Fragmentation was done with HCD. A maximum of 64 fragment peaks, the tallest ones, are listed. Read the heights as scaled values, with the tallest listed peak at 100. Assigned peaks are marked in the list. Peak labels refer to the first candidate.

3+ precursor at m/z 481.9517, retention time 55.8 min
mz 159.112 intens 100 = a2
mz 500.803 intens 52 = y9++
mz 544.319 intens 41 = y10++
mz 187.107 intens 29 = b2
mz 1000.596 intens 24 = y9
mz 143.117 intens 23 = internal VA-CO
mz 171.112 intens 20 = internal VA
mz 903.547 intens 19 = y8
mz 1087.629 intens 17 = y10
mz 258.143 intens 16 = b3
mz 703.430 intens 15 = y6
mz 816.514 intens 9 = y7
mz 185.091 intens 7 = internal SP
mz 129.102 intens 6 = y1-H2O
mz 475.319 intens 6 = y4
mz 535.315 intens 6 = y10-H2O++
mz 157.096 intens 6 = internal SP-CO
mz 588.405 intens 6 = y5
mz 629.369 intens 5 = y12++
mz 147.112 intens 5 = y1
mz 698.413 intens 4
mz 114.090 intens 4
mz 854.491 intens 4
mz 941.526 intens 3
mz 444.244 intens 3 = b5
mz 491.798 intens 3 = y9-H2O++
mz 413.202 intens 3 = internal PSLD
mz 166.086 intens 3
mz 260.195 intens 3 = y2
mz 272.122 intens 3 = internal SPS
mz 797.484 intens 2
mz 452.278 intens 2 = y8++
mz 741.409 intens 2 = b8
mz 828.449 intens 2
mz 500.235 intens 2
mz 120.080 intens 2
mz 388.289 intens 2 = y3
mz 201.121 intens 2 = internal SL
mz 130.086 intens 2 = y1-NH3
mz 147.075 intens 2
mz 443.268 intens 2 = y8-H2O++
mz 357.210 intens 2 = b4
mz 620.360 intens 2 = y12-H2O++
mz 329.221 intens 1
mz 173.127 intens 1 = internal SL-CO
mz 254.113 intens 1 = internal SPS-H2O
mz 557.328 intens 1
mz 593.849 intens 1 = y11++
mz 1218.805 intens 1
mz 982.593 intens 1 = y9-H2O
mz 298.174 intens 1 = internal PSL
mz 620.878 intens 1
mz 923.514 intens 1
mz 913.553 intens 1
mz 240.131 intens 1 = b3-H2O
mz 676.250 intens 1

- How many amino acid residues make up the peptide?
  Its length is 14 residues.

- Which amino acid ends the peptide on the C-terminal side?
  K (lysine).

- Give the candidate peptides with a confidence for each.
  - SVAVSPSLDLSKIK, secure, 99%

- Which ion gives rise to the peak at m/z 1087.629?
  The peak at m/z 1087.629 is y10: the last 10 residues (SPSLDLSKIK), charge 1+.